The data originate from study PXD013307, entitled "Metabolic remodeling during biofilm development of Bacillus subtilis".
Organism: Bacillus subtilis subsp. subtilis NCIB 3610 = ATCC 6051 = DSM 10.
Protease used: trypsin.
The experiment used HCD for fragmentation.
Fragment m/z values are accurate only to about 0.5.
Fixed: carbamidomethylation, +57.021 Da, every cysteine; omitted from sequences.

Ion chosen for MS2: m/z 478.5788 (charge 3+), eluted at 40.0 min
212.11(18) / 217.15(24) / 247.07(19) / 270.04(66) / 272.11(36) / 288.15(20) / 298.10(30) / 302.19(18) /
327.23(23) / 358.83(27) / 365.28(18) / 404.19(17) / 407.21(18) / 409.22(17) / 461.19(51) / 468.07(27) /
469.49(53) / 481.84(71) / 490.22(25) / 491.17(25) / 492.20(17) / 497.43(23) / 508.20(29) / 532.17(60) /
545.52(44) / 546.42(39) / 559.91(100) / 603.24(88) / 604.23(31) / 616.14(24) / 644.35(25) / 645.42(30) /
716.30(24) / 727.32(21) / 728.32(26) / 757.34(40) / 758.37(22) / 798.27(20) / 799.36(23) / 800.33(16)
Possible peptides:
1. EWGVDMLAAGTRK (very high)
PTMs: none; Chemical formula: C62H100N18O19S; Theoretical neutral mass: 1432.7133 Da; Precursor error: +0.9 ppm; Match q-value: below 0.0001; Protein match: Uncharacterized aminotransferase YcbU (ycbU, P42253); Position in protein: 195-207; Observed mass: 1432.715 Da; Residues whose order the peaks leave open: E1-W2, G3-V4, D5-M6, T11-K13
What each peak is: 288.15 a2, 298.10 b2-H2O, 302.19 y6(2+), 358.83 y7(2+), 404.19 y3, 407.21 b7-H2O(2+), 461.19 y4, 481.84 y9(2+), 532.17 y5, 559.91 y11(2+), 603.24 y6, 604.23 y6 13C, 716.30 y7